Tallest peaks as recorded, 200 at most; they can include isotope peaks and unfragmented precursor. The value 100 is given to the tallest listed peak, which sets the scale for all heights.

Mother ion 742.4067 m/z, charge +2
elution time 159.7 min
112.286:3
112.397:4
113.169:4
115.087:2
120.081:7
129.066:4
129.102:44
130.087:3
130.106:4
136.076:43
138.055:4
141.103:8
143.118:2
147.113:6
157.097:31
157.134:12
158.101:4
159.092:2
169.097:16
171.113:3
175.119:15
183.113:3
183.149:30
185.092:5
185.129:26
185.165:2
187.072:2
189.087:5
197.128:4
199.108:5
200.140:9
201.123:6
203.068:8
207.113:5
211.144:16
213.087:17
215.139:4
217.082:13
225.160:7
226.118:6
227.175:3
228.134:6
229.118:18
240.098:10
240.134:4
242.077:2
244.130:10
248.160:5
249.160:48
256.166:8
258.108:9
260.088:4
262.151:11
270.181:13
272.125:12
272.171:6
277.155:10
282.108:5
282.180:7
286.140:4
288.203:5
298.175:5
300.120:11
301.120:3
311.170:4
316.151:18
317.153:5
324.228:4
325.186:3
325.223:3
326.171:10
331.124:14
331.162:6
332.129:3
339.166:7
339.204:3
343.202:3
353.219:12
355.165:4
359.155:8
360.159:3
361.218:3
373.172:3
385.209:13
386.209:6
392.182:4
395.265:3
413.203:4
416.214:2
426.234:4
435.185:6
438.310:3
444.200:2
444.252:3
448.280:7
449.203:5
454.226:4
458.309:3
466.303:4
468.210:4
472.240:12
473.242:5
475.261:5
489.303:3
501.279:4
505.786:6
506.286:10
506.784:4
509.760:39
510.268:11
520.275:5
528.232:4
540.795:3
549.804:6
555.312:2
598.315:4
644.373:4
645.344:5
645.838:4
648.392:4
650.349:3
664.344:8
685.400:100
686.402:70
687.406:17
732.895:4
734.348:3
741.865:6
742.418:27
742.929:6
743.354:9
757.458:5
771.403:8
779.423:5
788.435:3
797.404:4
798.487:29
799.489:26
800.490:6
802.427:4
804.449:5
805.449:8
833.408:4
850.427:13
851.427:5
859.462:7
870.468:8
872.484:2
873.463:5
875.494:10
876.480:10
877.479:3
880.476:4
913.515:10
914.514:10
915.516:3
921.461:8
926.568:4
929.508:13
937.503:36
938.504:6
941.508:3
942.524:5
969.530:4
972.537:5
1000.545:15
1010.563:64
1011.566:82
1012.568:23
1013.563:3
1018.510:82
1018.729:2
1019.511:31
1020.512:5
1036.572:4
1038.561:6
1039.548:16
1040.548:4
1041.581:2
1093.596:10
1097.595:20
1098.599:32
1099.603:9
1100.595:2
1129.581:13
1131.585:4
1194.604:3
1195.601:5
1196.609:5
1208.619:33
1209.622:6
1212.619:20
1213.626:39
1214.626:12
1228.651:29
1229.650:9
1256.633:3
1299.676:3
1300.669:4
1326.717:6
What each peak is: 175.12 y1, 272.17 y2, 501.28 y4, 664.34 y5, 850.43 y6, 921.46 y7, 1018.51 y8, 509.76 y8++, 1131.59 y9, 1228.65 y10, 1299.68 y11, 650.35 y11++, 185.13 b2, 256.17 b3, 353.22 b4, 466.30 b5, 157.13 a2, 325.22 a4, 438.31 a5, 240.13 AAP internal, 282.18 API internal, 136.08 imm. Y, 159.09 imm. W, 851.43 y6 M+1, 1019.51 y8 M+1, 1020.51 y8 M+2, 1229.65 y10 M+1, 1300.67 y11 M+1
Sequences that fit:
1) IAAPIPAWYTQPR, 99%
Chemical formula: C71H106N18O17
Precursor error: +0.3 ppm
Bonds covered: 10 of 12
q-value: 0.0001
Measured neutral mass: 1482.799 Da
Stretches of unproven order: I1-A2, T10-Q11
Looks chimeric with: EQVEAGDIADLVAR, 2+, precursor 743.38. Ions: 258.11 b2, 458.31 y4, 644.37 y6, 757.46 y7, 872.48 y8, 929.51 y9, 1000.55 y10, 1129.58 y11

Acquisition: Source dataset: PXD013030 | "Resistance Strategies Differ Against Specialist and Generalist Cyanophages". Recorded for this sample: organism: Synechococcus; treatment: cyanophage infection. enzyme=trypsin. Instrument used: Q Exactive. Fragmentation used: HCD.